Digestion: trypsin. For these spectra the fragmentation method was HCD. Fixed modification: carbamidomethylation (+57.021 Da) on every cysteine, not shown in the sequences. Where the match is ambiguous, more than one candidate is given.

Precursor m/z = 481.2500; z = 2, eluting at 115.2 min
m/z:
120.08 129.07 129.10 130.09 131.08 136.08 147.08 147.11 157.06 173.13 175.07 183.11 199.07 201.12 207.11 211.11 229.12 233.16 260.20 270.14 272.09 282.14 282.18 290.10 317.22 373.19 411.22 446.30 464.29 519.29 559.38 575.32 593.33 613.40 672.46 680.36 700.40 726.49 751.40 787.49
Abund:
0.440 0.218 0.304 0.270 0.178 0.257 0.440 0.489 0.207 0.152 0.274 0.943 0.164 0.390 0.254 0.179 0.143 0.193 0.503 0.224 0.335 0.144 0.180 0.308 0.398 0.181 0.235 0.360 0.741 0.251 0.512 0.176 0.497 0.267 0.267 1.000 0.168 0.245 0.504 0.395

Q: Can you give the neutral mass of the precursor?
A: Neutral mass: 960.485 Da; formula: (m/z − 1.00728) × 2.

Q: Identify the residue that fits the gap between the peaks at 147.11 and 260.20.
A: The gap amounts to 113.09; the matching residue is leucine or isoleucine (L/I) at residue mass 113.08.

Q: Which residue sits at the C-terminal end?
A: K = lysine.

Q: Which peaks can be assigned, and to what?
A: 147.11 (y1 +K) | 260.20 (y2 +L) | 317.22 (y3 +G) | 464.29 (y4 +F) | 593.33 (y5 +E) | 680.36 (y6 +S) | 751.40 (y7 +A) | 211.11 (b2 +[-17.0265]-QV) | 282.14 (b3 +A) | 129.10 (y1-H2O) | 130.09 (y1-NH3) | 575.32 (y5-H2O) | 183.11 (a2) | 120.08 (imm F)

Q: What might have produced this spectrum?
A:
  [-17.0265]-QVASEFGLK - 0.99

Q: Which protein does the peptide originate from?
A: Cystathionine gamma-lyase (CTH, P32929), residues 123 to 131.